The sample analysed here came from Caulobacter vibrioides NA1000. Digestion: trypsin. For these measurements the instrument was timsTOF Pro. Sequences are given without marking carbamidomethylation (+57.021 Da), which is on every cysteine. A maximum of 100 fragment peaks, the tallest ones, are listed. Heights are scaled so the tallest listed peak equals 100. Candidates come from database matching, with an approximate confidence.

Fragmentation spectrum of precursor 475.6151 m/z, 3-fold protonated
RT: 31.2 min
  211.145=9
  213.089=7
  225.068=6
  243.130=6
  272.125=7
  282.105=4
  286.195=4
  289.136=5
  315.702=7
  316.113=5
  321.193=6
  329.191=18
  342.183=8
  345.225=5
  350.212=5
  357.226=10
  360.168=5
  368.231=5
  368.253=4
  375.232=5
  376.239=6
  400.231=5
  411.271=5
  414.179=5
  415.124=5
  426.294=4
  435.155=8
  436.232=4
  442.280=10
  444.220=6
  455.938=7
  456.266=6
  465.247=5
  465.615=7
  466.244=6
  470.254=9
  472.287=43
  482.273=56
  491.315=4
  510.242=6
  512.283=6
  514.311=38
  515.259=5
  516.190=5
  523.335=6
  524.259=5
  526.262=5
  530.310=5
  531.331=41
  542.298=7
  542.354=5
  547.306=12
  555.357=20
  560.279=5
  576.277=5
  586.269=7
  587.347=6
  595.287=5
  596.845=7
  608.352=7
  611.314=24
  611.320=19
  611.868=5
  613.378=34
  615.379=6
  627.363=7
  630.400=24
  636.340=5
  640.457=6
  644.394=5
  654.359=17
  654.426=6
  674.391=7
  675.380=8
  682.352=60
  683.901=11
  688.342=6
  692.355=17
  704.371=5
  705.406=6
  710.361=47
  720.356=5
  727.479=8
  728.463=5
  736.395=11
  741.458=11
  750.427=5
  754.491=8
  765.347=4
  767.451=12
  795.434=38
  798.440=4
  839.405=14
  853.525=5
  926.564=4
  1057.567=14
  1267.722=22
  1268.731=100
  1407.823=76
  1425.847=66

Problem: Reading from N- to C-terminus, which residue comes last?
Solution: Arginine (R).

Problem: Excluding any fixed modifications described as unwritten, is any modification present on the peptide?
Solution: The answer is no.

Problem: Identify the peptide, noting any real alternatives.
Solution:
  RPLDEALVSLRR, firm

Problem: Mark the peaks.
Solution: 1268.731 [y11]; 682.352 [b6]; 482.273 [b4]; 472.287 [y8++]; 531.331 [y4]; 514.311 [y4-NH3]; 795.434 [b7]; 613.378 [y5-NH3]; 630.400 [y5]; 611.314 [b5]; 654.359 [a6]; 357.226 [internal SLR]; 315.702 [y5++]; 316.113 [internal DEA]; 350.212 [b3-NH3]; 465.247 [b4-NH3]; 426.294 [y3-H2O]